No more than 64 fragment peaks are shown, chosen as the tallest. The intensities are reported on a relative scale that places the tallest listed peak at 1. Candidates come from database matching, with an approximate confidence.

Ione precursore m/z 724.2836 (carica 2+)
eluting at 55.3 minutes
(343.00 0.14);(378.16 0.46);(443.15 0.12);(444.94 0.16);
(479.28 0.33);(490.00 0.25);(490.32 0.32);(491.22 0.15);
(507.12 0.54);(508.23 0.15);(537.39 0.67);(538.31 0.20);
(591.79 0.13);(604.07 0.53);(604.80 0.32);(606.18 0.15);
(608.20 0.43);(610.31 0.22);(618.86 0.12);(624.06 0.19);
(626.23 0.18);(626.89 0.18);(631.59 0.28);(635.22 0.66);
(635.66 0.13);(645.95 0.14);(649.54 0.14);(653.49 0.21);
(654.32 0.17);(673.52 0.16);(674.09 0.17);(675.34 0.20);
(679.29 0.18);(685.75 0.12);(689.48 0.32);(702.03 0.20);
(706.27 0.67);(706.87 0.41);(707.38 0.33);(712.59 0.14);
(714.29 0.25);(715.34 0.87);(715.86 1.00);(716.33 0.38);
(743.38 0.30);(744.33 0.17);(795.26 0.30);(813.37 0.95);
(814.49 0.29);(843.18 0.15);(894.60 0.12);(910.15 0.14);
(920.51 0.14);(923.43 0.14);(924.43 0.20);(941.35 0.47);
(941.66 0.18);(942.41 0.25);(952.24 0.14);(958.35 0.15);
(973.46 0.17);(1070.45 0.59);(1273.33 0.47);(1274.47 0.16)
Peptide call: (-17.03)-QEHEQC(+57.02)YWER - near certain, 99%
Mods: cyclisation to pyroglutamate on the N-terminus and carbamidomethylation on C6 | Error: -6.6 ppm | Share of listed intensity explained: 35% | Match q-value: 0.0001 | Protein match: Uncharacterized protein (AB1Y20_015965, A0AB34K217) | Position in protein: 188-197 | Observed mass: 1446.553 Da | Order taken from the database: Q1-H3, W8-E9
Fragment matches: 378.16 b3, 490.32 y3, 491.22 y3 isotope, 507.12 b4, 508.23 b4 isotope, 635.22 b5, 715.34 parent-H2O(2+), 795.26 b6, 813.37 y5, 814.49 y5 isotope, 941.35 y6, 958.35 b7, 1070.45 y7, 1273.33 b9, 1274.47 b9 isotope

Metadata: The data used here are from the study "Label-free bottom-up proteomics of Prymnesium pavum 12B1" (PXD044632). Sample organism: Prymnesium parvum. Sample conditions: strain: 12B1; material: lyophilized cell pellet; extract: tryptic peptides (urea/SDS lysate). Protein cleavage by trypsin. MS2 spectra: CID, acquired on Orbitrap Fusion. Low-resolution MS/MS; allow 0.5 m/z on fragment masses.